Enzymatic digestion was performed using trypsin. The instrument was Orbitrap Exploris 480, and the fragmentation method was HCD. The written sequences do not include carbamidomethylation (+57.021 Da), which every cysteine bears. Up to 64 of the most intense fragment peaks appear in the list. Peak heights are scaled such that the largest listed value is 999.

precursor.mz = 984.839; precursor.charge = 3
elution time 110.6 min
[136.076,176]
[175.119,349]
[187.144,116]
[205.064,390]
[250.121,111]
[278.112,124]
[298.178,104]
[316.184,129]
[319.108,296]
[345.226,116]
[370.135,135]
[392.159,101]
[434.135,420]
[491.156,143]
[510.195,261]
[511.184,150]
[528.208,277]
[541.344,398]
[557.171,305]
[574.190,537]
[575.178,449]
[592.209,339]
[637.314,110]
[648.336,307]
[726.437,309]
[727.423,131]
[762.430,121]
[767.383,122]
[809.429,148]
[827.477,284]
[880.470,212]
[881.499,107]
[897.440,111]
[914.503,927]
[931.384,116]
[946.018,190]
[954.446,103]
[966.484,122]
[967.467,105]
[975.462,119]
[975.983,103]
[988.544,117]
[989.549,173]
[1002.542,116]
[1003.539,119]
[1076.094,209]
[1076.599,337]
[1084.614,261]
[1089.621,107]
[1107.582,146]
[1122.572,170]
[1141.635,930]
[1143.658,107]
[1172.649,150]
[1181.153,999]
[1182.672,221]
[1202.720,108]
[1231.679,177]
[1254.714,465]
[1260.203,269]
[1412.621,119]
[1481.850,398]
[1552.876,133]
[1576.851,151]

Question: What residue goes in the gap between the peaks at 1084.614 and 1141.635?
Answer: Difference 57.021, in line with glycine (G) (residue mass 57.021).

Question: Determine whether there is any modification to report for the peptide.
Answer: Yes, it carries oxidation on M1.

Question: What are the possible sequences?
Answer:
1. M(ox)GNDGTPIFLSNHAGGILGGISTGQPVVAR [0.99]

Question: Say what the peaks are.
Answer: 175.12 y1, 205.06 b2, 319.11 b3, 345.23 y3, 370.14 b4-CH4SO, 434.14 b4, 491.16 b5, 528.21 b6-CH4SO, 541.34 y5, 574.19 b6-H2O, 575.18 b6-NH3, 592.21 b6, 726.44 y7, 827.48 y8, 897.44 b18-H2O^2, 914.50 y9, 931.38 b9-H2O, 946.02 y20^2, 954.45 b20-H2O^2, 1002.54 y21^2, 1076.09 y22^2, 1076.60 y22^2 M+1, 1084.61 y11, 1141.64 y12, 1172.65 y24-NH3^2, 1181.15 y24^2, 1231.68 y25^2, 1254.71 y13, 1260.20 y26^2, 1481.85 y16, 1552.88 y17

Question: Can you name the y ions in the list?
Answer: y1, y3, y5, y7, y8, y9, y11, y12, y13, y16, y17, y20, y21, y22, y24, y25 and y26.